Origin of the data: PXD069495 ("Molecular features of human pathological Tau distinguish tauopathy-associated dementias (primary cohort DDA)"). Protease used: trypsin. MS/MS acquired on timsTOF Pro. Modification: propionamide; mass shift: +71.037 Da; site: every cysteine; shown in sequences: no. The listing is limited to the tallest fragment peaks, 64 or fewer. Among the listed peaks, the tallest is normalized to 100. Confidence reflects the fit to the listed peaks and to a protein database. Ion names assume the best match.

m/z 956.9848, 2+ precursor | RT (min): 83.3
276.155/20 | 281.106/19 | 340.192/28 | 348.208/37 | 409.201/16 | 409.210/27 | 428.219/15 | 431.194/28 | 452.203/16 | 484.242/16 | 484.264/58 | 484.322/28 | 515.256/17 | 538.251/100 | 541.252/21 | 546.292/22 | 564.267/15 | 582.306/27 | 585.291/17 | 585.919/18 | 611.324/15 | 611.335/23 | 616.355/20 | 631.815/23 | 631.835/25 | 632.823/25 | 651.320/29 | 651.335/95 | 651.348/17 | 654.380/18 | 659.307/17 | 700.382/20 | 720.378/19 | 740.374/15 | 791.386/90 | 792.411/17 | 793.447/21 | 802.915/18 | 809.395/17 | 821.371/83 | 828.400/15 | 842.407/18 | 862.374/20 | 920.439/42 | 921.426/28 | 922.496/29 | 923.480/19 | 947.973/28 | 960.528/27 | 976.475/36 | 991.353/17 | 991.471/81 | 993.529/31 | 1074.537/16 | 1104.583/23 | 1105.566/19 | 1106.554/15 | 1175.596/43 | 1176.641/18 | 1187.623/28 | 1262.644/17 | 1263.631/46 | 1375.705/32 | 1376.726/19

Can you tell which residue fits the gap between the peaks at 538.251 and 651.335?
The observed gap, 113.084, agrees with the residue mass of leucine or isoleucine (L/I), 113.084.

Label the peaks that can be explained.
y4 = 484.26; y6 +YC = 821.37; y7 +V = 920.44; y8 +A = 991.47; y9 +L = 1104.58; y10 +A = 1175.60; y11 +S = 1262.64; y11^2 = 631.82; y12 +L = 1375.71; b4 = 409.21; b5 +E = 538.25; b6 +L = 651.34; b8 +SA = 809.40; b9 +L = 922.50; b10 +A = 993.53; y14-18^2 = 792.41; b8-18 = 791.39; precursor-18^2 = 947.97; int. PELSAL = 611.34

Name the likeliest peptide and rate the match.
[-17.0265]-QISPELSALAVYCHATR
Match confidence: near certain